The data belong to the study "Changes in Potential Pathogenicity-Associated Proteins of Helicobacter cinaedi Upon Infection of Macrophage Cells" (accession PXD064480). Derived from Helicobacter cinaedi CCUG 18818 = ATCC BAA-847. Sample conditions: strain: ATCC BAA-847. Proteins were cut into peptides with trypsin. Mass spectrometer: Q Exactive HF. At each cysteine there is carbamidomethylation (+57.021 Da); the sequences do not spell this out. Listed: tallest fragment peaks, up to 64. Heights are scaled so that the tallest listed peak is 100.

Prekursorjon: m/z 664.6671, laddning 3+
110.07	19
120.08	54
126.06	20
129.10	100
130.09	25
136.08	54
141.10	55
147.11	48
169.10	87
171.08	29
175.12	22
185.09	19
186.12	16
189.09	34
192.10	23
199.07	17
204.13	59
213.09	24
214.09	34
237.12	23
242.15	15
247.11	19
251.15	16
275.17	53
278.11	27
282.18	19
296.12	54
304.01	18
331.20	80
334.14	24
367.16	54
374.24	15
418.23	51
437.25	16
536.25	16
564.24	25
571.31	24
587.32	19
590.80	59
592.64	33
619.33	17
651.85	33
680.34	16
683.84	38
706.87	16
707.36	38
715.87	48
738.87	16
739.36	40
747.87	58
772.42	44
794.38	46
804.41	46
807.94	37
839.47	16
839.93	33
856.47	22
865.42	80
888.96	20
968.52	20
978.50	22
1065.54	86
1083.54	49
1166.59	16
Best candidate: ESPAIQEATM[+15.9949]RPYQVAGK (99%)
Mods: oxidation on M10
Formula: C85H138N24O29S
Mass error: +0.6 ppm
Matched intensity: 46%
Bonds covered: 11 of 17
Organism: Helicobacter cinaedi
Neutral mass: 1990.979 Da
Order not shown by the fragments: E1-S2, T9-Q14
Peak identities:
110.07	19 unassigned
120.08	54 unassigned
126.06	20 unassigned
129.10	100 y1-H2O
130.09	25 y1-NH3
136.08	54 Y immonium
141.10	55 unassigned
147.11	48 y1
169.10	87 unassigned
171.08	29 unassigned
175.12	22 unassigned
185.09	19 unassigned
186.12	16 y2-H2O
189.09	34 a2
192.10	23 unassigned
199.07	17 b2-H2O
204.13	59 y2
213.09	24 unassigned
214.09	34 unassigned
237.12	23 unassigned
242.15	15 unassigned
247.11	19 unassigned
251.15	16 unassigned
275.17	53 y3
278.11	27 unassigned
282.18	19 internal-PAI
296.12	54 b3-H2O
304.01	18 unassigned
331.20	80 unassigned
334.14	24 unassigned
367.16	54 b4-H2O
374.24	15 y4
418.23	51 unassigned
437.25	16 unassigned
536.25	16 unassigned
564.24	25 unassigned
571.31	24 unassigned
587.32	19 y11-CH4SO++
590.80	59 unassigned
592.64	33 y16+++
619.33	17 y11++
651.85	33 y12-CH4SO++
680.34	16 unassigned
683.84	38 y12++
706.87	16 unassigned
707.36	38 unassigned
715.87	48 y13-CH4SO++
738.87	16 y13-H2O++
739.36	40 y13-NH3++
747.87	58 y13++
772.42	44 y14-CH4SO++
794.38	46 unassigned
804.41	46 y14++
807.94	37 y15-CH4SO++
839.47	16 unassigned
839.93	33 y15++
856.47	22 unassigned
865.42	80 unassigned
888.96	20 unassigned
968.52	20 unassigned
978.50	22 unassigned
1065.54	86 unassigned
1083.54	49 unassigned
1166.59	16 y10